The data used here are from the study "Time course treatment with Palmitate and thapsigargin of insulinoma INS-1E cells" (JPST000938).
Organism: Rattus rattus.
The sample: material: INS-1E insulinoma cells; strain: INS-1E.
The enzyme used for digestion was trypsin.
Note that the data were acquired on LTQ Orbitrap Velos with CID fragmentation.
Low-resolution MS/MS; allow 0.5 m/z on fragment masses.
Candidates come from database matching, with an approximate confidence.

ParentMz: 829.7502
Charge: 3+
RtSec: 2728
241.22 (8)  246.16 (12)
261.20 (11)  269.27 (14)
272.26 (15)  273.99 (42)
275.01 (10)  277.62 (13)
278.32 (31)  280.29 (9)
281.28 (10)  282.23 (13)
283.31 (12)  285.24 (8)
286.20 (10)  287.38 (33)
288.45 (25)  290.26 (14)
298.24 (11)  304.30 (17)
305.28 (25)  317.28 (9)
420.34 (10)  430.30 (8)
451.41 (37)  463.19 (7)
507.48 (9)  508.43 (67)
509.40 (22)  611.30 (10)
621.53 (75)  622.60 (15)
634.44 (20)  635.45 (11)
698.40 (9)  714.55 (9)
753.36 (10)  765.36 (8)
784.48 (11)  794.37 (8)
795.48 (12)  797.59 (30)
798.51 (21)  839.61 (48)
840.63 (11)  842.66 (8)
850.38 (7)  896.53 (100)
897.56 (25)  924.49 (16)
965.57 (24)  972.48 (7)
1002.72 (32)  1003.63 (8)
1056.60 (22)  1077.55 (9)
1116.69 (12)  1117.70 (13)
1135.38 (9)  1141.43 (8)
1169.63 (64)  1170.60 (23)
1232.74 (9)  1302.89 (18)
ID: (itraq8)-DVDYVC(cam)ISDNYW(diox)LGK(itraq8)
Estimated confidence: probable
Modifications: an iTRAQ 8-plex tag on the N-terminus, carbamidomethylation on C6, dioxidation on W12 and an iTRAQ 8-plex tag on K15 | Formula: C97[13C]14H167N25[15N]2O35S | Theoretical neutral mass: 2486.2249 Da | Precursor error: +1.6 ppm | Share of listed intensity explained: 50% | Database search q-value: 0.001 | Stretches of unproven order: V2-D3, S8-D9
Fragment ions:
- b1, 420.34
- y1, 451.41
- y2, 508.43
- y2 13C, 509.40
- y3, 621.53
- y3 13C, 622.60
- b3, 634.44
- b4, 797.59
- y4, 839.61
- y4 13C, 840.63
- b5, 896.53
- b5 13C, 897.56
- y5, 1002.72
- y5 13C, 1003.63
- b6, 1056.60
- y6, 1116.69
- b7, 1169.63
- b7 13C, 1170.60